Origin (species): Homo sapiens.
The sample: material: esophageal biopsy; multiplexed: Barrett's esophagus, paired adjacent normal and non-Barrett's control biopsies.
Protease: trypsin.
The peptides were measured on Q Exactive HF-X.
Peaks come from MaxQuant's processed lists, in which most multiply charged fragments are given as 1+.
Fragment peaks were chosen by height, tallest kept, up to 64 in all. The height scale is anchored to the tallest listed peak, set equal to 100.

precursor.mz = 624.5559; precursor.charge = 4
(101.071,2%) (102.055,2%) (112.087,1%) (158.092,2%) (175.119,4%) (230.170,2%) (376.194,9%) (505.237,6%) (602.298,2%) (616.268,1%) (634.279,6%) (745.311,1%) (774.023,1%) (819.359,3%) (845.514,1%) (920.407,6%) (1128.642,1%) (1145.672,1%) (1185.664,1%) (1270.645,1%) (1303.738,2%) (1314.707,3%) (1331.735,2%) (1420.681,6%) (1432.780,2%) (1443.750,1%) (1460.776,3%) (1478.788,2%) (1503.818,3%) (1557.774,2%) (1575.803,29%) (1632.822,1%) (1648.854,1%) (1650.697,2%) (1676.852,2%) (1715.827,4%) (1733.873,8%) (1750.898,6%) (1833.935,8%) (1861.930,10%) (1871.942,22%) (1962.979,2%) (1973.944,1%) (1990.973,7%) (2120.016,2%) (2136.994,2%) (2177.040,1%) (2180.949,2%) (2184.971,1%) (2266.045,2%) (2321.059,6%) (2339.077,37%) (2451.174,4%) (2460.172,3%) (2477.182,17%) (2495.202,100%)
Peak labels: 175.119 (y1 +R); 376.194 (y4 +GGS); 505.237 (y5 +E); 634.279 (y6 +E); 819.359 (y8 +GQ); 920.407 (y9 +T); 1650.697 (y16); 2136.994 (y18 +K(tmt)E); 845.514 (b3 +(tmt)-EK(tmt)E); 1145.672 (b6 +GSR); 1331.735 (b8 +GE); 1460.776 (b9 +E); 1575.803 (b10 +D); 1676.852 (b11 +T); 1733.873 (b12 +G); 1861.930 (b13 +Q); 1990.973 (b14 +E); 2120.016 (b15 +E); 2177.040 (b16 +G); 158.092 (y1-17); 616.268 (y6-18); 745.311 (y7-17); 1128.642 (b6-17); 1185.664 (b7-17); 1314.707 (b8-17); 1443.750 (b9-17); 1973.944 (b14-17); 1303.738 (a8); 1432.780 (a9); 1648.854 (a11); 1833.935 (a13); 1962.979 (a14); 2495.202 (precursor); 101.071 (Imm-Q); 102.055 (Imm-E); 112.087 (Imm-R-17); 230.170 (tag ion)
Proposed peptide: (tmt)-EK(tmt)EGSRGEEDTGQEEGGSR
Chance of being right: 99%
Modified residues: a TMT 6/10/11-plex tag on the N-terminus and a TMT 6/10/11-plex tag on K2
Molecular formula: C93[13C]8H165N29[15N]2O42
Calculated monoisotopic mass: 2494.1937 Da
Mass error: +0.3 ppm
Share of listed intensity explained: 67%
Backbone bonds with an ion: 13 of 18
Protein match: E3 ubiquitin-protein ligase HUWE1 (HUWE1, Q7Z6Z7)
Position in protein: 1294-1312
Species: Homo sapiens
Residues whose order the peaks leave open: K2-E3, G4-R6, G7-E8, G17-S18